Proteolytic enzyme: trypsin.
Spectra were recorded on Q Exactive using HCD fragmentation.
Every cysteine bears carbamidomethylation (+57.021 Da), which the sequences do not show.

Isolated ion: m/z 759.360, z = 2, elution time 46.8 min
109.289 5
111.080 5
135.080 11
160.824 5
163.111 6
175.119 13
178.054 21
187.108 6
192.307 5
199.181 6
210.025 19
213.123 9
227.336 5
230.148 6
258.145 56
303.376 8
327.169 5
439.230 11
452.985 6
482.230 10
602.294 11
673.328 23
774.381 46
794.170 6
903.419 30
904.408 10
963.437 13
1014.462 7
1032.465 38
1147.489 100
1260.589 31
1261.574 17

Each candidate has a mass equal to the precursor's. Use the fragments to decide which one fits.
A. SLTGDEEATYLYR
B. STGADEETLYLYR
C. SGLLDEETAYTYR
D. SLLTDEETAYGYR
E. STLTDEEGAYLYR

C
Compare the matched b and y ions: 1 for A, 1 for B, 9 for C, 1 for D and 1 for E.

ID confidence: 0.99
Ion assignments: 175.119 [y1], 230.148 [a3], 258.145 [b3], 439.230 [y3], 602.294 [y4], 673.328 [y5], 774.381 [y6], 903.419 [y7], 1014.462 [y8-H2O], 1032.465 [y8], 1147.489 [y9]